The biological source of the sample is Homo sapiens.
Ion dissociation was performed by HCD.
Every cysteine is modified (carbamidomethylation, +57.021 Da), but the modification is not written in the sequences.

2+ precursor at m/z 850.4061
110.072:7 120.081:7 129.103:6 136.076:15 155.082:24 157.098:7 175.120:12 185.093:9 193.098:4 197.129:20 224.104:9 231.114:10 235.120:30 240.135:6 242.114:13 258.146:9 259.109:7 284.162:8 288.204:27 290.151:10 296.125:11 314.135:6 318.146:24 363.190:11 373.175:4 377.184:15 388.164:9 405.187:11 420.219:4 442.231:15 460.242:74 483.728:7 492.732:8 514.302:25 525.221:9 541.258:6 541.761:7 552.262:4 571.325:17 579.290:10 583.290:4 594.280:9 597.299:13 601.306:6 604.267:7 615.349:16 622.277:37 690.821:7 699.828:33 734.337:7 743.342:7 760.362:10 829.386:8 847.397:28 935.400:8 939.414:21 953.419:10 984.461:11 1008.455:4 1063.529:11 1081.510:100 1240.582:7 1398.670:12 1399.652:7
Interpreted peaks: 363.190 y3 +SEK; 460.242 y4 +P; 597.299 y5 +H; 760.362 y6 +Y; 847.397 y7 +S; 984.461 y8 +H; 492.732 y8²⁺; 1081.510 y9 +P; 541.258 y9²⁺; 1398.670 y12 +PGY; 699.828 y12²⁺; 743.342 y13²⁺ +S; 552.262 b10²⁺; 1240.582 b11 +H; 129.103 y1-H2O; 258.146 y2-H2O; 442.231 y4-H2O; 579.290 y5-H2O; 829.386 y7-H2O; 483.728 y8-H2O²⁺; 690.821 y12-H2O²⁺; 734.337 y13-H2O²⁺; 197.129 b2-H2O; 284.162 b3-H2O; 601.306 b6-H2O; 155.082 internal PG; 157.098 internal SP-CO; 185.093 internal SP; 224.104 internal SPG-H2O; 235.120 internal PH; 242.114 internal SPG; 296.125 internal PSE-H2O; 314.135 internal PSE; 318.146 internal PGY; 388.164 internal HSY; 525.221 internal HSYH; 622.277 internal PHSYH; 110.072 imm(H); 136.076 imm(Y); 541.761 y9²⁺ isotope
Putative IDs:
- LTSPGYPHSYHPSEK, probability 0.90
Modifications: none | Theoretical neutral mass: 1698.8002 Da | Error: -1.5 ppm | Explained intensity: 72% | Source protein: Neuropilin-1 (NRP1, O14786) | Protein positions: 39-53 | Species: Homo sapiens | Measured neutral mass: 1698.798 Da